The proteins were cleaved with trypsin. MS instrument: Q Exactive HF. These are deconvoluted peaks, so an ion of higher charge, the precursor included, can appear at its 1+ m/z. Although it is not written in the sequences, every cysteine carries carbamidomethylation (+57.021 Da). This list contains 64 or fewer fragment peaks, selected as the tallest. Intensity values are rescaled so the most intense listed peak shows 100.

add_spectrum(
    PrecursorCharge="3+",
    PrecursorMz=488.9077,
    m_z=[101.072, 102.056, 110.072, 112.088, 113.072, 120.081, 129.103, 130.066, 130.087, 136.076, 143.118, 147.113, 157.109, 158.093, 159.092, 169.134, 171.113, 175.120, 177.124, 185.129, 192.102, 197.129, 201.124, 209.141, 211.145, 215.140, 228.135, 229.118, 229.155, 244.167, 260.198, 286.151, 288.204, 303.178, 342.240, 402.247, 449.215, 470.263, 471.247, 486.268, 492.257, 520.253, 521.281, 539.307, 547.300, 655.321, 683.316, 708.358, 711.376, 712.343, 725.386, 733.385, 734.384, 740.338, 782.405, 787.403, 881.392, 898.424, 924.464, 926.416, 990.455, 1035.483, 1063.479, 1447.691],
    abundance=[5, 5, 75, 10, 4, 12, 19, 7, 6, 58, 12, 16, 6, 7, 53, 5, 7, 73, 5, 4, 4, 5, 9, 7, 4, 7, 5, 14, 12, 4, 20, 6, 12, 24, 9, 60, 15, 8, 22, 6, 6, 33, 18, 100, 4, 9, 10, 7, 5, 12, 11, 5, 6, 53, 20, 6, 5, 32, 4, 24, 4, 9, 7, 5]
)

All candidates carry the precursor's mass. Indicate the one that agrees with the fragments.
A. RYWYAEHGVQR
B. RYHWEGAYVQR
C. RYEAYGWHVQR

Option C. How many b and y ions does each candidate match? 5 for A, 5 for B and 12 for C.

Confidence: 99%
Assignments: 101.072: immonium Q, 102.056: immonium E, 110.072: immonium H, 112.088: immonium R-NH3, 136.076: immonium Y, 157.109: y1-H2O, 158.093: y1-NH3, 159.092: immonium W, 175.120: y1, 228.135: internal-VQ, 286.151: y2-NH3, 303.178: y2, 402.247: y3, 449.215: b3, 492.257: a4, 520.253: b4, 539.307: y4, 655.321: a5, 683.316: b5, 708.358: y5-NH3, 712.343: a6, 725.386: y5, 740.338: b6, 782.405: y6, 898.424: a7, 926.416: b7, 1035.483: a8, 1063.479: b8